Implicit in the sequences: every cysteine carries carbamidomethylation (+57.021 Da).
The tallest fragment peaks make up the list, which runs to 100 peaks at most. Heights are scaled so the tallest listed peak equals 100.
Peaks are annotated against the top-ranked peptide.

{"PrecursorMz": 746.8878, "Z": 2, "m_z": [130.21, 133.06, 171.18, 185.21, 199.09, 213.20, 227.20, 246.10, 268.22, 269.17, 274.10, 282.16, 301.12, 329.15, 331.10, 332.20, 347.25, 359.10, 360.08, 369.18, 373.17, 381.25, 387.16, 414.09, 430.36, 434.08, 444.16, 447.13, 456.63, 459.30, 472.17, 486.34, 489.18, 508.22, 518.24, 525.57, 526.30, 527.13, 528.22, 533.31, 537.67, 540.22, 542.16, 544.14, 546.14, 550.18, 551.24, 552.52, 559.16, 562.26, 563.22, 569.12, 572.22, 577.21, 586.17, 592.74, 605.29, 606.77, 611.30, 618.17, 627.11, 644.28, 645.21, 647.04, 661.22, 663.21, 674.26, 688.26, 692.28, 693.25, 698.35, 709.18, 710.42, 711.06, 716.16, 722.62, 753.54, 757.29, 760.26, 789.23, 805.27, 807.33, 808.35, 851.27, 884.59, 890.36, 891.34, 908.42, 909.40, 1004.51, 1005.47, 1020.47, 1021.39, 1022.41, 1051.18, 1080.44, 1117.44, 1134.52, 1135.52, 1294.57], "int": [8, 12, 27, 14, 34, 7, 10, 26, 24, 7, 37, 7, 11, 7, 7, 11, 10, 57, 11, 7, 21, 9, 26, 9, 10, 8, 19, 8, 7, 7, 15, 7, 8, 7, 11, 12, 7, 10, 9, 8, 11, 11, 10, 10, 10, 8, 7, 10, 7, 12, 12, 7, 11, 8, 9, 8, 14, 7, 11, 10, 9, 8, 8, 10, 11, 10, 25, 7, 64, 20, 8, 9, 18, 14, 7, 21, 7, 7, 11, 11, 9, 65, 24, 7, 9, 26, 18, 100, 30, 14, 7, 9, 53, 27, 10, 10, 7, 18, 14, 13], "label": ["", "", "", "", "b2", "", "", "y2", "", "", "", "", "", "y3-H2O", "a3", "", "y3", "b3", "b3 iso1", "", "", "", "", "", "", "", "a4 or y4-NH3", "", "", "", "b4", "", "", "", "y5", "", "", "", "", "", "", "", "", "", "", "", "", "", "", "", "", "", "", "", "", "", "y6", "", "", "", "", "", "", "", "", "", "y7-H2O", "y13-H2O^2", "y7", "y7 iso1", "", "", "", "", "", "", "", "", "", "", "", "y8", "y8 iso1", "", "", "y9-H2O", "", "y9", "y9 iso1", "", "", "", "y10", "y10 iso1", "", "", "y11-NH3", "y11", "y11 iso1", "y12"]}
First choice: VVCLLTN[Deamidated]SSGNTVK, fairly confident
Modifications: deamidation on N7 | Elemental formula: C62H109N17O23S | Calculated mass: 1491.7603 Da | Precursor error: +0.5 ppm | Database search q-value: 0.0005 | Source protein: Glucose-methanol-choline oxidoreductase (Tery_0275, Q119R7) | Position in protein: 216-229 | Observed mass: 1491.761 Da

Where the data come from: The origin of the sample is Trichodesmium erythraeum IMS101. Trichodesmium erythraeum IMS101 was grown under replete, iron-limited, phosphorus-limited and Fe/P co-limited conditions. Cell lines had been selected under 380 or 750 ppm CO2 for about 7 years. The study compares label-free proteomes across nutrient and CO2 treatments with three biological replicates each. Sample details: strain: IMS101. The digestion used trypsin. MS/MS acquired on Orbitrap Fusion. Low-resolution MS/MS; allow 0.5 m/z on fragment masses.